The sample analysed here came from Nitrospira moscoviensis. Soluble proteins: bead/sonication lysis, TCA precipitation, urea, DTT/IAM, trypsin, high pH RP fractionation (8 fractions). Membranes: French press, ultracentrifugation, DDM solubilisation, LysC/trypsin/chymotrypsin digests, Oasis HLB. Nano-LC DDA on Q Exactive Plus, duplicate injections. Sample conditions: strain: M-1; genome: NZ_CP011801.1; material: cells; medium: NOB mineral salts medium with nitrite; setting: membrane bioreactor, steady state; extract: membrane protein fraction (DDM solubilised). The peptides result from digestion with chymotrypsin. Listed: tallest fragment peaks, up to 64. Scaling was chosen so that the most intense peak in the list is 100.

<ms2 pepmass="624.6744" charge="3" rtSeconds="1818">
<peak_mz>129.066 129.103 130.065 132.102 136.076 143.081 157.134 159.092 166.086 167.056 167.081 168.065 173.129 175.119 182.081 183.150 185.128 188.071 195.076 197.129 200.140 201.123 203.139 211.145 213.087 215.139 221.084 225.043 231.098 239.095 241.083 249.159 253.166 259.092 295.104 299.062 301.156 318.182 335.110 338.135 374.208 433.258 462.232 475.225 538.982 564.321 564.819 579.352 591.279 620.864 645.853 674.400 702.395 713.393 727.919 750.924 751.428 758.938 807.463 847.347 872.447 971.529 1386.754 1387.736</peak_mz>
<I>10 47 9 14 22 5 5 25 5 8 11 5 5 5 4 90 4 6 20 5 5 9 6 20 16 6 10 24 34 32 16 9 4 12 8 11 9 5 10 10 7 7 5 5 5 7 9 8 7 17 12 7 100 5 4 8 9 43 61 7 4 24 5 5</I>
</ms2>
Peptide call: EEPIYIRPAERVTWL
P(correct): 99%
Chemical formula: C87H134N22O24
Error: +3.9 ppm
Share of listed intensity explained: 59%
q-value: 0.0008
Measured neutral mass: 1871.001 Da
Specificity: one end was not made by the enzyme
Assigned peaks: 132.102 = y1 | 318.182 = y2 | 674.400 = y5 | 971.529 = y8 | 564.321 = y9^2 | 620.864 = y10^2 | 702.395 = y11^2 | 758.938 = y12^2 | 807.463 = y13^2 | 259.092 = b2 | 1386.754 = y11-NH3 | 241.083 = b2-H2O | 338.135 = b3-H2O | 231.098 = a2 | 173.129 = VT-CO internal | 183.150 = PI-CO internal | 201.123 = VT internal | 211.145 = PI internal | 374.208 = PIY internal | 433.258 = YIR internal | 136.076 = Imm-Y | 159.092 = Imm-W | 564.819 = y9^2+i